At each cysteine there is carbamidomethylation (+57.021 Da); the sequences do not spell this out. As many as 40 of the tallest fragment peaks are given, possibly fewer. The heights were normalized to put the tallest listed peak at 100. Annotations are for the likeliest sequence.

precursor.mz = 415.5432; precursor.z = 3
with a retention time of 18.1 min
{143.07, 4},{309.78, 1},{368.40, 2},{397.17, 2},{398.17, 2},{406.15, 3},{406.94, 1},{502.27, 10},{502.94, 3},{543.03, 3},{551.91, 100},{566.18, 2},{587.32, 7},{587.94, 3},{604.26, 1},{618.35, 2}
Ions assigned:
y8++	502.27
y9++	551.91
y9+++	368.40
y10++	587.32
b2	143.07
Plausible peptides:
1. AAVDKYDYTAK, 90%
Modified residues: none | Elemental formula: C56H85N13O19 | Precursor mass error: -0.6 ppm | Backbone bonds with an ion: 3 of 10 | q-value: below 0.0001 | Stretches of unproven order: D4-K11

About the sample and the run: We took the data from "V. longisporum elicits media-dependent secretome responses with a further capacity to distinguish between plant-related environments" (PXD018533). Taxon: Verticillium longisporum. Sample details: strain: Vl43; material: culture supernatant (exoproteome); medium: simulated xylem medium; time: 4 days in test medium after 4 days pre-culture. The proteins had been digested by trypsin. Instrument and fragmentation method: LTQ Orbitrap Velos, CID. The fragment scans are low resolution (about ±0.5 m/z).